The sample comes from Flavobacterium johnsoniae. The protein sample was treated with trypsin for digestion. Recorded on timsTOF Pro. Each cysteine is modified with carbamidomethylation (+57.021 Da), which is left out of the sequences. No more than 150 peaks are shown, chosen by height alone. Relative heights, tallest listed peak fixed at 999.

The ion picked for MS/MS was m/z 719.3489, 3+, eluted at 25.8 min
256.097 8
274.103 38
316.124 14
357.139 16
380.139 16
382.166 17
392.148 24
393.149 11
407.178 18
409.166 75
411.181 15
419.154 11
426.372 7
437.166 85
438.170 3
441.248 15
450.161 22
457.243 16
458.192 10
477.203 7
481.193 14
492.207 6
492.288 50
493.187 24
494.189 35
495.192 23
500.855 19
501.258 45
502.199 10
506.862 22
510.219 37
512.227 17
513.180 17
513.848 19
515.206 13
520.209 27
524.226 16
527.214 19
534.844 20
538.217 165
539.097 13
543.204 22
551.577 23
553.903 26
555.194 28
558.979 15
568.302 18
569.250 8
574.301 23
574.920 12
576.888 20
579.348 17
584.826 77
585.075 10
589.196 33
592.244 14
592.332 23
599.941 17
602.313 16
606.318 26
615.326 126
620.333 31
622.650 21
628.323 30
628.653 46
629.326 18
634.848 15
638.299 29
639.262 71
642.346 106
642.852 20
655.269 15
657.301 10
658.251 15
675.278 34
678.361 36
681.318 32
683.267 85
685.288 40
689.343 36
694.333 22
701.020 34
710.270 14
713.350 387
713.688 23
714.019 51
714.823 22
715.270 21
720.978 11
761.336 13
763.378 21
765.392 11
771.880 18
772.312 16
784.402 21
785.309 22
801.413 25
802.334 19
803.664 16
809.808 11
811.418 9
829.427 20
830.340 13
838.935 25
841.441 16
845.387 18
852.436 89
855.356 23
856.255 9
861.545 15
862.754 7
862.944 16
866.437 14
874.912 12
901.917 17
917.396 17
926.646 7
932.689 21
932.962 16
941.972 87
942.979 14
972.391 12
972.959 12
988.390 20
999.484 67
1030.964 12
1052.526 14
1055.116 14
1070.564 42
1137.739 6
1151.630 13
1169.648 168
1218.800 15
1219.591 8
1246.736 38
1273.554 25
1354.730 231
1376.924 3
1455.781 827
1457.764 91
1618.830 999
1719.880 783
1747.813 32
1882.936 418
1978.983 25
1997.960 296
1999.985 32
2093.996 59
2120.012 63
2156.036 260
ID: GTDYTYTADGQRVINPATGR
Confidence in the match: near certain, 99%
Chemical formula: C91H142N28O33
Matched intensity: 68%
Cleavages seen: 11 of 19
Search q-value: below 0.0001
From protein: SusC-like TonB-dependent receptor (Fjoh_0403, A5FMY7)
Precursor neutral mass: 2155.025 Da
Order not shown by the fragments: G1-T2, G10-Q11, R12-V13, N15-R20
Annotated peaks:
256.097 b3-H2O
274.103 b3
419.154 b4-H2O
437.166 b4
438.170 b4 M+1
481.193 TDYT internal
492.288 y9++
510.219 a5
520.209 b5-H2O
538.217 b5
584.826 y11++
615.326 y6
628.323 y17+++
628.653 y17+++ M+1
642.346 y12++
642.852 y12++ M+1
683.267 b6-H2O
713.350 p-H2O+++
713.688 p-H2O+++ M+1
714.019 p-H2O+++ M+2
714.823 b13++
801.413 y15-NH3++
802.334 b7
855.356 b8-H2O
932.962 y17-H2O++
941.972 y17++
988.390 b9
999.484 y18++
1151.630 y11-NH3
1354.730 y13
1455.781 y14
1618.830 y15
1719.880 y16
1882.936 y17
1997.960 y18
2156.036 p